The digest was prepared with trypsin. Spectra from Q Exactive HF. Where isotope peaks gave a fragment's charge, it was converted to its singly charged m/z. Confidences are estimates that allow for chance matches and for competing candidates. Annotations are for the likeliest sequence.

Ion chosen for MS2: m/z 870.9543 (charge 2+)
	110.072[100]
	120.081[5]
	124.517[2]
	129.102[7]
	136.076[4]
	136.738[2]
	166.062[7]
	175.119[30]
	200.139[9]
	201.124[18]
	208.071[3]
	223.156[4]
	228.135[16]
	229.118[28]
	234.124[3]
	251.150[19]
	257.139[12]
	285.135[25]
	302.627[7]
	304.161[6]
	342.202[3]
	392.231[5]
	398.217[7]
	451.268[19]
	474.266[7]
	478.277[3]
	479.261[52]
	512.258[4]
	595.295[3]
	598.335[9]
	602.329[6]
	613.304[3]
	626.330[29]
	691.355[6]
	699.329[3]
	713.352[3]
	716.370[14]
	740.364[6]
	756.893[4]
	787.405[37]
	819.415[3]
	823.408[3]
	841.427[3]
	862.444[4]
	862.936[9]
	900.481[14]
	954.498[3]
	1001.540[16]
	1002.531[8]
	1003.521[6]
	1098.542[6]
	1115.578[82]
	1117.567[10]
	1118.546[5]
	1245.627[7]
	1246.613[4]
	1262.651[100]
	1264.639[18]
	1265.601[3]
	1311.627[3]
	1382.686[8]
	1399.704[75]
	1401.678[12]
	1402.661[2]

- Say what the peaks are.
  175.119  y1
304.161  y2
474.266  y4
602.329  y5
716.370  y6
787.405  y7
900.481  y8
1001.540  y9
1115.578  y10
1262.651  y11
1399.704  y12
756.893  y13^2+
229.118  b2
342.202  b3
479.261  b4
626.330  b5
740.364  b6
841.427  b7
954.498  b8
1098.542  y10-NH3
1245.627  y11-NH3
1382.686  y12-NH3
691.355  y12-H2O^2+
823.408  b7-H2O
201.124  a2
451.268  a4
598.335  a5
862.444  p-NH3^2+
223.156  int. IH-CO
251.150  int. IH
257.139  int. HF-CO
285.135  int. HF
398.217  int. IHF
512.258  int. IHFN
110.072  imm(H)
120.081  imm(F)

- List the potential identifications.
  N(deam)IIHFNTLANQAVER
Probability: 0.98

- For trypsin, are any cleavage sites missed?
  None.